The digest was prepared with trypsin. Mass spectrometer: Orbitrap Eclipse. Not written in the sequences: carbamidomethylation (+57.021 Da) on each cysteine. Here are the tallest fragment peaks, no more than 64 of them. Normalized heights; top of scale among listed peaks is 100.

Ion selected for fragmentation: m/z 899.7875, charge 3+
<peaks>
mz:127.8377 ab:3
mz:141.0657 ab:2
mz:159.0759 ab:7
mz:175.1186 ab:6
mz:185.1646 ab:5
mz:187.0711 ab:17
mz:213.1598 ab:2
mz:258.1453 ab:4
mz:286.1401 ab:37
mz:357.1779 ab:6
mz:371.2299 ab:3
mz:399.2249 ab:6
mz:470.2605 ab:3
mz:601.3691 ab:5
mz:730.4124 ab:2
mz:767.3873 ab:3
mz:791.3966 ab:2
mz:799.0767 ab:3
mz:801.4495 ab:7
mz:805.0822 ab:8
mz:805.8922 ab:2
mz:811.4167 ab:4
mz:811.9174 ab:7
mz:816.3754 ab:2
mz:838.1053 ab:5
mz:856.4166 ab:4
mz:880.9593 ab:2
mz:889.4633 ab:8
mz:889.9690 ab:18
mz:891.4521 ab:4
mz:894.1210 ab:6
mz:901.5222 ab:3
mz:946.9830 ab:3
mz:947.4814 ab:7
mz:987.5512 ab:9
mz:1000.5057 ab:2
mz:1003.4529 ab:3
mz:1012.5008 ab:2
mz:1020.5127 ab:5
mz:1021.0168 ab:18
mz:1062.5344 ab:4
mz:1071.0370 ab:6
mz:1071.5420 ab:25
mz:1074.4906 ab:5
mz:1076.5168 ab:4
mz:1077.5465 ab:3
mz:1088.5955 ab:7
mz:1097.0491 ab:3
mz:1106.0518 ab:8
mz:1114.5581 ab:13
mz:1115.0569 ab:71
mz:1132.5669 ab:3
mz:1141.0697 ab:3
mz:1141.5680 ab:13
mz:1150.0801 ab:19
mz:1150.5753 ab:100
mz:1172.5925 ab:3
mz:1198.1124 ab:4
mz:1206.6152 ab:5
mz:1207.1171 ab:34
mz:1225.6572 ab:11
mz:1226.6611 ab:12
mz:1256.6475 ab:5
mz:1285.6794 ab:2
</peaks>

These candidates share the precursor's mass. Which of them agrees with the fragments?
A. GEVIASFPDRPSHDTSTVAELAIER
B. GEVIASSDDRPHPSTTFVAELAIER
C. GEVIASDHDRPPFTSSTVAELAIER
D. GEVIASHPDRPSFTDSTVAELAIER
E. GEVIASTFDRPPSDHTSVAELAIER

Result: E, GEVIASTFDRPPSDHTSVAELAIER.

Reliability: 0.99
Assigned peaks: 175.1186 y1, 601.3691 y5, 730.4124 y6, 801.4495 y7, 987.5512 y9, 1088.5955 y10, 1225.6572 y11, 811.4167 y15++, 889.4633 y16++, 946.9830 y17++, 1020.5127 y18++, 1071.0370 y19++, 1114.5581 y20++, 1150.0801 y21++, 1206.6152 y22++, 187.0711 b2, 286.1401 b3, 399.2249 b4, 470.2605 b5, 1141.0697 b22++, 880.9593 y16-NH3++, 1062.5344 y19-NH3++, 1106.0518 y20-NH3++, 1141.5680 y21-NH3++, 1198.1124 y22-NH3++, 159.0759 a2, 258.1453 a3, 371.2299 a4, 894.1210 p-NH3+++, 811.9174 y15++ M+1, 947.4814 y17++ M+1, 1226.6611 y11 M+1